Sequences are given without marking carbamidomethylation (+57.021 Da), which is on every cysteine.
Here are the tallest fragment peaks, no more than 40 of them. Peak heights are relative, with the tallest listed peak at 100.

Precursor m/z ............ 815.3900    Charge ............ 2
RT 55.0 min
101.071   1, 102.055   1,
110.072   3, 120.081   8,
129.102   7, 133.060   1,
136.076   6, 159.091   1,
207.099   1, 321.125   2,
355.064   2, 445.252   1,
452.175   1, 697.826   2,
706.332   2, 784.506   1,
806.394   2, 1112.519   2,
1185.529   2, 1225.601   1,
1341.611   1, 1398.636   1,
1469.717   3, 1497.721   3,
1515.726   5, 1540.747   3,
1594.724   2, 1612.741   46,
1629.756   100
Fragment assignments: 1629.756 p; 120.081 F immonium; 136.076 Y immonium; 1469.717 a12; 1497.721 b12; 1185.529 b9; 806.394 p-H2O 2+; 321.125 b2; 445.252 y4; 1341.611 b10; 133.060 y1; 1398.636 b11; 102.055 E immonium
First choice: (ac)-MFLTRSEYDRGVN
Estimated confidence: 90%
Modified residues: acetylation on the N-terminus
Formula: C70H108N20O23S
Calculated monoisotopic mass: 1628.7617 Da
Explained intensity: 62%
Bonds covered: 5 of 12
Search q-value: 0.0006
From protein: Proteasome subunit alpha type-5 (Psma5, Q9Z2U1)
Location: 1-13
Species: Mus musculus
Measured neutral mass: 1628.765 Da
Stretches of unproven order: M1-F2, L3-D9

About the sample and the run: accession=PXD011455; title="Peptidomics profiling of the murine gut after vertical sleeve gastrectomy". The sample derives from Mus musculus. Conditions of this sample: extract: 80% acetonitrile supernatant, HLB solid phase extraction, reduced and alkylated peptides. Digestion protocol: none (no protease). The instrument used was Q Exactive.